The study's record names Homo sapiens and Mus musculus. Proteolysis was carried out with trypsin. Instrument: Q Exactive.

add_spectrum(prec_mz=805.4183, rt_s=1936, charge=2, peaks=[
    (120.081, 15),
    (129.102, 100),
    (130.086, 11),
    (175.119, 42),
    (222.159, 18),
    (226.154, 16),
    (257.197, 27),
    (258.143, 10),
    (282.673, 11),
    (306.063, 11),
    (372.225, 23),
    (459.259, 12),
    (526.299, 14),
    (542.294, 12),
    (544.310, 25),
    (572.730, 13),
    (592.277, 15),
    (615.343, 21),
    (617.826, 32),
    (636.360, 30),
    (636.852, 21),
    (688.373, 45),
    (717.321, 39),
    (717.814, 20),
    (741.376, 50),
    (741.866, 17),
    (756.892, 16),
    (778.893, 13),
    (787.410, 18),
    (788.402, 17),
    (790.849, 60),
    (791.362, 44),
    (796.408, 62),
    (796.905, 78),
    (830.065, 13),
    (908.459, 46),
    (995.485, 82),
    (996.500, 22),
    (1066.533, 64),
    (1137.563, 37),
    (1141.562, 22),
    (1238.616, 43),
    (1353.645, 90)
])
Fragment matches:
ion	m/z
y1	175.119
y6	688.373
y8	908.459
y9	995.485
y10	1066.533
y11	1137.563
y12	1238.616
y13	1353.645
y14²⁺	741.376
b2	257.197
b3	372.225
b5	544.310
b6	615.343
b5-H2O	526.299
prec-H2O²⁺	796.408
prec-NH3²⁺	796.905
Rank 1: KKDTAASGYGTQNIR
Chance of being right: 99%
Modifications: none; Formula: C67H112N22O24; Theoretical neutral mass: 1608.8220 Da; Mass error: +0.0 ppm; Matched intensity: 54%; Bonds covered: 9 of 14; Residues the ladder does not order: G8-Y9, G10-I14